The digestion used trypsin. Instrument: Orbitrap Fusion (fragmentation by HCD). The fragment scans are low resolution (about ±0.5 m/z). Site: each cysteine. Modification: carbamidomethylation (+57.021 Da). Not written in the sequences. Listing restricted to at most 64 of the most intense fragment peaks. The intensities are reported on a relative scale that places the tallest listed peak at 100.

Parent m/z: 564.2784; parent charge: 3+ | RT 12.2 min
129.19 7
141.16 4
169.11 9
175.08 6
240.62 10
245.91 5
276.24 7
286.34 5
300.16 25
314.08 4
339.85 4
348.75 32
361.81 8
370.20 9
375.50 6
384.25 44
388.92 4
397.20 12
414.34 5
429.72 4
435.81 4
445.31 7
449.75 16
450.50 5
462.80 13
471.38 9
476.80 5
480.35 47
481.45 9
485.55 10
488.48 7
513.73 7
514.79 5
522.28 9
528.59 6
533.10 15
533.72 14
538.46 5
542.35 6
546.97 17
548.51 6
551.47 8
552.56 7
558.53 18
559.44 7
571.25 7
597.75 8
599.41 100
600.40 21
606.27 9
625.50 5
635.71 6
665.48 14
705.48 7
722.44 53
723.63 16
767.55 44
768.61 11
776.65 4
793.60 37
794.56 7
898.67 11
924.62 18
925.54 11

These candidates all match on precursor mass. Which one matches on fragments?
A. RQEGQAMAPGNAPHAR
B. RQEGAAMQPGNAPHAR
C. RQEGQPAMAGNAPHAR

Select C (RQEGQPAMAGNAPHAR). Ion matches (b and y): 21 for A, 18 for B and 27 for C.

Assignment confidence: 99%
Fragment matches: a1 (129.19); b6++ (348.75); y7++ (361.81); b7++ (384.25); b3 (414.34); b8++ (449.75); y9++ (462.80); b4 (471.38); y4 (480.35); y4 isotope (481.45); b9++ (485.55); y11++ (546.97); y5 (551.47); p-H2O+++ (558.53); b5 (599.41); b5 isotope (600.40); b12++ (606.27); y6 (665.48); y7-NH3 (705.48); y7 (722.44); b7 (767.55); b7 isotope (768.61); y8 (793.60); y8 isotope (794.56); b8 (898.67); y9 (924.62); y9 isotope (925.54)